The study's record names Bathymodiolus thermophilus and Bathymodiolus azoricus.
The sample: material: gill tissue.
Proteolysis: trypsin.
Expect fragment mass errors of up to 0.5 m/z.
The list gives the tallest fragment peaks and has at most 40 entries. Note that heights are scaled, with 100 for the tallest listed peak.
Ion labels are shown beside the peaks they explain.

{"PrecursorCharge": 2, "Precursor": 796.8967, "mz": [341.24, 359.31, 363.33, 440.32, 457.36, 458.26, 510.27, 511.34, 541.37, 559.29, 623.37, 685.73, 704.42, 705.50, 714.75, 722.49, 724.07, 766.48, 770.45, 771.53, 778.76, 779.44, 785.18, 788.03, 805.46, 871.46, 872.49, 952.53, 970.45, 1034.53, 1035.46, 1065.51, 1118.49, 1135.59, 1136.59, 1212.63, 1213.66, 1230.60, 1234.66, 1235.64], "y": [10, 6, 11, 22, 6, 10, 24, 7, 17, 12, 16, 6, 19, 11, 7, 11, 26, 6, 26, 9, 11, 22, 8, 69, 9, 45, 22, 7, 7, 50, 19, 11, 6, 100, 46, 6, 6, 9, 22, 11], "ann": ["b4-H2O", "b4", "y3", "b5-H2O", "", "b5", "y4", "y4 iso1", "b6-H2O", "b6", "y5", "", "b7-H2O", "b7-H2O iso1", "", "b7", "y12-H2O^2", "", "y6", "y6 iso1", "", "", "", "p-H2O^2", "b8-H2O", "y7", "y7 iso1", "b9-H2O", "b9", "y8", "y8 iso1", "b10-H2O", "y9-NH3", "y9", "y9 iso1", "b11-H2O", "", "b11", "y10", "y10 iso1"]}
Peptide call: AGTEVTYTFIFSEK (prob. 0.99)
Cleavages seen: 8 of 13
Residues the ladder does not order: A1-E4, S12-K14